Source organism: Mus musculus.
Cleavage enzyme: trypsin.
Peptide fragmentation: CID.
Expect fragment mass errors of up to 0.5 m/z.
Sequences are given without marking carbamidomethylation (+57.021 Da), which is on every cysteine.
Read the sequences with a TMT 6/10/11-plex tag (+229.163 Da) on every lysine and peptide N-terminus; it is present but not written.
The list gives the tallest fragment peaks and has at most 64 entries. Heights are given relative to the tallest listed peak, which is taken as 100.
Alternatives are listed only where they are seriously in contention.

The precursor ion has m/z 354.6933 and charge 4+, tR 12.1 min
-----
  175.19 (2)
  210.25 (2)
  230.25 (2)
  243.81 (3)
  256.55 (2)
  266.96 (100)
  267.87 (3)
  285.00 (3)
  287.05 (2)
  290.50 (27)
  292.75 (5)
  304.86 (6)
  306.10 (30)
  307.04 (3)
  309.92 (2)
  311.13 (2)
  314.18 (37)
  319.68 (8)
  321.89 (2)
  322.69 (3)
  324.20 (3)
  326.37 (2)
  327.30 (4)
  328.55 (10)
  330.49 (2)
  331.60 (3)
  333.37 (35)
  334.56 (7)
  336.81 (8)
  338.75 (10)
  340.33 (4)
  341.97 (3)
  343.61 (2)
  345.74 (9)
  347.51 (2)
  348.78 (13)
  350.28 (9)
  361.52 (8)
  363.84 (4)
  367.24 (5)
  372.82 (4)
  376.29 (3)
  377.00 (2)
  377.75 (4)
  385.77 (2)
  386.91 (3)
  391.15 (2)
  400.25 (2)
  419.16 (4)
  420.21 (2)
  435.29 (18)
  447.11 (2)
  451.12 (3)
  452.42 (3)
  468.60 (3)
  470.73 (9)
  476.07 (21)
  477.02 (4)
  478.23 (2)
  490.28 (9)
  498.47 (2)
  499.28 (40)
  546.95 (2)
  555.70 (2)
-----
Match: HLHHDAGIMR
Assignment confidence: 0.99
Lower-ranked matches: nothing close
Mods: only the fixed ones
Molecular formula: C58[13C]4H99N20[15N]O15S
Theoretical neutral mass: 1414.7455 Da
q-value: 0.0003
Protein: Golgb1 protein (Golgb1, B2RWW2)
Protein positions: 2667-2676
Protein's organism: Mus musculus
Measured neutral mass: 1414.744 Da
Stretches of unproven order: L2-D5
What each peak is: 175.19 = y1, 306.10 = y2, 419.16 = y3, 476.07 = y4, 367.24 = b1, 435.29 = b5^2, 470.73 = b6^2, 314.18 = b6^3, 499.28 = b7^2, 333.37 = b7^3, 490.28 = b7-18^2, 350.28 = parent-18^4, 477.02 = y4 M+1